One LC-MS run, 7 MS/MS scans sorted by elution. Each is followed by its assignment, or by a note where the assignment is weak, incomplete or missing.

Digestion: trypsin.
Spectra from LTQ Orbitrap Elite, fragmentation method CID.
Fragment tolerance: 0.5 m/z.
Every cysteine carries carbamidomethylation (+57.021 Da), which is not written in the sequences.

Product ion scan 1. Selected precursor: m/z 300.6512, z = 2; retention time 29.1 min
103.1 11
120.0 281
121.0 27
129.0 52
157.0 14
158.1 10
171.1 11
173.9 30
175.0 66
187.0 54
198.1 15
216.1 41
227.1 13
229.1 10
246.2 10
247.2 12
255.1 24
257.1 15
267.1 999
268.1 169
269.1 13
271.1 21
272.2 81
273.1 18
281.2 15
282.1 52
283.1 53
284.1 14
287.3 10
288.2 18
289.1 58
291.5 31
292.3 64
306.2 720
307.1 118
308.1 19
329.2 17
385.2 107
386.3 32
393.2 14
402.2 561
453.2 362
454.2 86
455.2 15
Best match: no peptide assigned

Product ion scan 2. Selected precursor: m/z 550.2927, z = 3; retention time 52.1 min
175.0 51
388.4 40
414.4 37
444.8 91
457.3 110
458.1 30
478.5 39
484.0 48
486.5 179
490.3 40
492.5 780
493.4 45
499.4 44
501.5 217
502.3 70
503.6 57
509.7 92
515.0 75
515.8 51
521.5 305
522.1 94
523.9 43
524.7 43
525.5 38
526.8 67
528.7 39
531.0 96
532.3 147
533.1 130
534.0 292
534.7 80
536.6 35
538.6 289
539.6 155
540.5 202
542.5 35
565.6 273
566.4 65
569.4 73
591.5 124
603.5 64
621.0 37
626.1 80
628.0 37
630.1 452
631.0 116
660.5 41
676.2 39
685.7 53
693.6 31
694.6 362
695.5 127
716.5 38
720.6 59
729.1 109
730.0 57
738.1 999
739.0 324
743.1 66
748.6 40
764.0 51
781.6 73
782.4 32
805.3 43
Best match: no reliable match

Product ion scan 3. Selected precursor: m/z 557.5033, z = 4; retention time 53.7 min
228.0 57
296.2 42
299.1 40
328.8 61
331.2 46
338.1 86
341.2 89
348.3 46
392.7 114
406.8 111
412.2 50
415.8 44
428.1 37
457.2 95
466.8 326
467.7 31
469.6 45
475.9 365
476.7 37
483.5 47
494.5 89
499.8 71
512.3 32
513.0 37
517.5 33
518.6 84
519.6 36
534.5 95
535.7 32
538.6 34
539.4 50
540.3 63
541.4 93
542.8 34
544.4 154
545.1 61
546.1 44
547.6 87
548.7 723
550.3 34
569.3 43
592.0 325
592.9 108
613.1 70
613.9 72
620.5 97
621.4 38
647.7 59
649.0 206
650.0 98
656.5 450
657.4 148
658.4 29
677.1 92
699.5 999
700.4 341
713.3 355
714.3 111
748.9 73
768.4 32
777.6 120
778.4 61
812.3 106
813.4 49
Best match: none found

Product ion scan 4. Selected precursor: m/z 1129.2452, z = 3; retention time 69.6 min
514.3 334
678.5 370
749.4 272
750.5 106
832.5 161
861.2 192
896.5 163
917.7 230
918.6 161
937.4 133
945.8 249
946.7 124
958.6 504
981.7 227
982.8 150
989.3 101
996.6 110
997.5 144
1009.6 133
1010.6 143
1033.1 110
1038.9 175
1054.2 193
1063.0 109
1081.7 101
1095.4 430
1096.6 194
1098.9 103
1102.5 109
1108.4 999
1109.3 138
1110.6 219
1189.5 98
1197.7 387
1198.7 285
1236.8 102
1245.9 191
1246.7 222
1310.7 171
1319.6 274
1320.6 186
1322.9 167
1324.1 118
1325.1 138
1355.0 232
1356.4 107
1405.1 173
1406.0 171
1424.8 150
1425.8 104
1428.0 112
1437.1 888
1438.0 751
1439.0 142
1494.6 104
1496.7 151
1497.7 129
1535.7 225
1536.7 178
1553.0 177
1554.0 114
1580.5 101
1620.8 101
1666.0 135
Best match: LLGDDPKEEEKLESHLQNLSTLM(+15.99)APTYK(+42.01)K
Conf.: 0.99
Lower-ranked matches: none found
Formula: C148H241N37O51S
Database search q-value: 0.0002
Species: Homo sapiens
Ion assignments: y5 (678.5) | y6 +A (749.4) | y7 +M(+15.99) (896.5) | y8 +L (1009.6) | y9 +T (1110.6) | y10 +S (1197.7) | y11 +L (1310.7) | y12 +N (1424.8) | y14 +LQ (1666.0) | y16++ +SH (945.8) | y24++ (1437.1) | y24+++ (958.6) | y25++ +D (1494.6) | y27++ +GD (1580.5) | y27+++ (1054.2) | b5 (514.3) | b9 (997.5) | b13 (1496.7) | b15++ +SH (861.2) | b16++ +L (917.7) | b17++ +Q (981.7) | b19++ +NL (1095.4) | b22++ +STL (1245.9) | b24++ +M(+15.99)A (1355.0) | b22-H2O++ (1236.8) | b27++ or y13-NH3 (1535.7) | y6 isotope (750.5) | y10 isotope (1198.7) | y12 isotope (1425.8) | b13 isotope (1497.7)

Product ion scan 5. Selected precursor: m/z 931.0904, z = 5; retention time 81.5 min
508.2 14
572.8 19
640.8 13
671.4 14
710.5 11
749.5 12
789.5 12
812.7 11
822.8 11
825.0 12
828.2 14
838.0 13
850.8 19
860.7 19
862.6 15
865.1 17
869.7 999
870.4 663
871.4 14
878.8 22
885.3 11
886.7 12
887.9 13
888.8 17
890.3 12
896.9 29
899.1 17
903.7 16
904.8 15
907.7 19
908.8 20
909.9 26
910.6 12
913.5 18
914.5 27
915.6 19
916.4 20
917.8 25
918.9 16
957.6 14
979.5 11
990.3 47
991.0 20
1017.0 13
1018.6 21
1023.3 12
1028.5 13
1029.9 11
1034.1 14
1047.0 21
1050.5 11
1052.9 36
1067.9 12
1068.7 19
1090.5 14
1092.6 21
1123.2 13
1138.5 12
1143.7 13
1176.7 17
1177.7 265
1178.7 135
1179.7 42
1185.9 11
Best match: no reliable match

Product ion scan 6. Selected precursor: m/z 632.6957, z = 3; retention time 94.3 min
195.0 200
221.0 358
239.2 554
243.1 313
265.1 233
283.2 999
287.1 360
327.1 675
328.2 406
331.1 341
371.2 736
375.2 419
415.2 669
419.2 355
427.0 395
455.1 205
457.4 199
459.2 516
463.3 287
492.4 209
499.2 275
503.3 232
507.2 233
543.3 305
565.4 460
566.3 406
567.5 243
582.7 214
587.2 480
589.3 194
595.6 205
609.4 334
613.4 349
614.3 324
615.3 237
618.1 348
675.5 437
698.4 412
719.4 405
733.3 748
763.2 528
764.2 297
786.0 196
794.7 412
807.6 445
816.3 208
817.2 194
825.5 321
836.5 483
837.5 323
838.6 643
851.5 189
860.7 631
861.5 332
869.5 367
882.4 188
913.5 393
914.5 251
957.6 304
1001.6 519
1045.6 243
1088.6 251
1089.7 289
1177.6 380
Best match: no reliable match

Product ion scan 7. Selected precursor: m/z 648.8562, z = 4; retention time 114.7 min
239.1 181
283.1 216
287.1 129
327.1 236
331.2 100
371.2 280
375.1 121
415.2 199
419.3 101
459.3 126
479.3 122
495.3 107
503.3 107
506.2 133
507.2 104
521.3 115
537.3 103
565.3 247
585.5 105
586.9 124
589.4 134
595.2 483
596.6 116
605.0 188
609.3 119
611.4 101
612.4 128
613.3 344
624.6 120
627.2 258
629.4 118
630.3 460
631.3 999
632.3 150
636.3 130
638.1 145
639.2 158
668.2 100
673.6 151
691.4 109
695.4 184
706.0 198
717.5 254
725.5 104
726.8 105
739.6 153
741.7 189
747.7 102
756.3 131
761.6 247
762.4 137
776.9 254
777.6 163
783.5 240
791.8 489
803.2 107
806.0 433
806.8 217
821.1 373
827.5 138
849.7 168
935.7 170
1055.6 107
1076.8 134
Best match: unidentified